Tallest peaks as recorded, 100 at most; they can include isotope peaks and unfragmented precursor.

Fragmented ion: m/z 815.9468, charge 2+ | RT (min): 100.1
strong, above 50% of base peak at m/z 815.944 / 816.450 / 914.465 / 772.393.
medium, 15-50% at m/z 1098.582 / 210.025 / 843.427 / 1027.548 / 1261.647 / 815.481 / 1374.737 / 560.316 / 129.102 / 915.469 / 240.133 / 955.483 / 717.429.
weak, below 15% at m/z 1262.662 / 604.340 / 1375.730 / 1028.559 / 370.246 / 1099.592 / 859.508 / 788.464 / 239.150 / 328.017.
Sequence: KQLYAIAAPDASVQR (99%)
Modifications: none | Molecular formula: C72H119N21O22 | Calculated monoisotopic mass: 1629.8839 Da | Matched intensity: 83% | Protein: Spermidine/putrescine ABC transporter-periplasmic subunit (spuD, Q88CJ9) | Position in protein: 338-352 | Order taken from the database: K1-Q2, P9-D10, A11-R15
Assigned peaks:
560.32: y5+
772.39: y7+
843.43: y8+
914.47: y9+
1027.55: y10+
1098.58: y11+
1261.65: y12+
1374.74: y13+
370.25: b3+
604.34: b5+
717.43: b6+
788.46: b7+
859.51: b8+
239.15: b2-H2O+
240.13: b2-NH3+
815.94: parent++
816.45: parent++ isotope
915.47: y9+ isotope
1028.56: y10+ isotope
1099.59: y11+ isotope
1375.73: y13+ isotope

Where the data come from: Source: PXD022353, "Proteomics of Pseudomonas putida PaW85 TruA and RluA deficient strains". Sample species: Pseudomonas putida KT2440. Sample conditions: strain: PaW85 (KT2440 isogenic); material: whole cells; genotype: rluA deletion; medium: M9 glucose + casamino acids; time: mid-log phase. Peptides were produced with trypsin as the protease. MS used: LTQ Orbitrap XL.